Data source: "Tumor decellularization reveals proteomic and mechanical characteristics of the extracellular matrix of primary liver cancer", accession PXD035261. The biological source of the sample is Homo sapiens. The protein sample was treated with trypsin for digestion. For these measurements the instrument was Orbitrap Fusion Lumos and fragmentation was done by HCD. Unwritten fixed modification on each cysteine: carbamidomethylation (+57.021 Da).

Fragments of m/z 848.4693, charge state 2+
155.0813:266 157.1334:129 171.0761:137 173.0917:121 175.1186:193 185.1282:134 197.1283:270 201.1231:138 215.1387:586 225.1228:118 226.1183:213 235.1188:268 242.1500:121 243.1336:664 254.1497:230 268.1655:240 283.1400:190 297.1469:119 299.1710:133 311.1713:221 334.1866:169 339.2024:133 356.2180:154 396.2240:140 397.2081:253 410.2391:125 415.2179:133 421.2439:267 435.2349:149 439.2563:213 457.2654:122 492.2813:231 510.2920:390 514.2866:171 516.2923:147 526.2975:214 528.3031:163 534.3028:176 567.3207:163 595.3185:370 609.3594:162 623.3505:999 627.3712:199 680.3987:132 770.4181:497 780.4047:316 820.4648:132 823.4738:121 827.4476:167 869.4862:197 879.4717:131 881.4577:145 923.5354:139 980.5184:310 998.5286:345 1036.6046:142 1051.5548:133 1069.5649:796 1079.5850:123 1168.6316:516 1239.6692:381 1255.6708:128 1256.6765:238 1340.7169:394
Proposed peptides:
  ELLTAVAEVFPHVTVA | 0.99
Mods: none | Molecular formula: C79H126N18O23 | Theoretical neutral mass: 1694.9243 Da | Mass error: -0.2 ppm | Intensity explained: 61% | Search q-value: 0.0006 | Precursor neutral mass: 1694.924 Da | Termini: one end was not made by the enzyme
Explained peaks: 155.0813 (internal TA-H2O), 173.0917 (internal TA), 201.1231 (internal VT), 215.1387 (a2+), 225.1228 (b2-H2O+), 235.1188 (internal PH), 242.1500 (internal AVA), 243.1336 (b2+), 334.1866 (internal PHV), 356.2180 (b3+), 435.2349 (internal PHVT), 439.2563 (b4-H2O+), 457.2654 (b4+), 510.2920 (b5-H2O+), 526.2975 (y5+), 528.3031 (b5+), 534.3028 (internal PHVTV), 609.3594 (b6-H2O+), 623.3505 (y6+), 627.3712 (b6+), 680.3987 (b7-H2O+), 770.4181 (y7+), 827.4476 (b8+), 869.4862 (y8+), 980.5184 (y9-H2O+), 998.5286 (y9+), 1051.5548 (y10-H2O+), 1069.5649 (y10+), 1168.6316 (y11+), 1239.6692 (y12+), 1340.7169 (y13+)